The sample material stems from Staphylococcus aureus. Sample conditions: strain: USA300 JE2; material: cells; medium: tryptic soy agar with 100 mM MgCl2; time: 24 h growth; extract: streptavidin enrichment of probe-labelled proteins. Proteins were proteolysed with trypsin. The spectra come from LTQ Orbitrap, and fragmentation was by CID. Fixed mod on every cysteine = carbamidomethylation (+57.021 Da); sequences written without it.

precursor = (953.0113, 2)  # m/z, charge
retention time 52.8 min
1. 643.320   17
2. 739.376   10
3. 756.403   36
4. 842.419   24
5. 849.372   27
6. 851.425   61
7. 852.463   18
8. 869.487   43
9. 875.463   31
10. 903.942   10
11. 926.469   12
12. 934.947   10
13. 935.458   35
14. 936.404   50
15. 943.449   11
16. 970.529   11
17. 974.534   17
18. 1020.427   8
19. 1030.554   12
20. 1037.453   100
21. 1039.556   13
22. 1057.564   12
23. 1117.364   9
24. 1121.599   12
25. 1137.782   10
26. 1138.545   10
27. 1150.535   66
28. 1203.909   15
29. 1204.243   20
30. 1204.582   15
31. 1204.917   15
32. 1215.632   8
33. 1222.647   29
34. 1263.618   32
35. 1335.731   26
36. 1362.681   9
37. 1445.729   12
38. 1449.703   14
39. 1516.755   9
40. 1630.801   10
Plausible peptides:
1) NLENVITFVPVLSMSNK - high, 90%
Modifications: none
Elemental formula: C85H141N21O26S
Theoretical neutral mass: 1904.0077 Da
Neutral mass: 1904.008 Da
Stretches of unproven order: N1-V5, P10-K17
What each peak is: 875.463 is y8, 974.534 is y9, 1030.554 is b9, 1121.599 is y10, 1222.647 is y11, 1335.731 is y12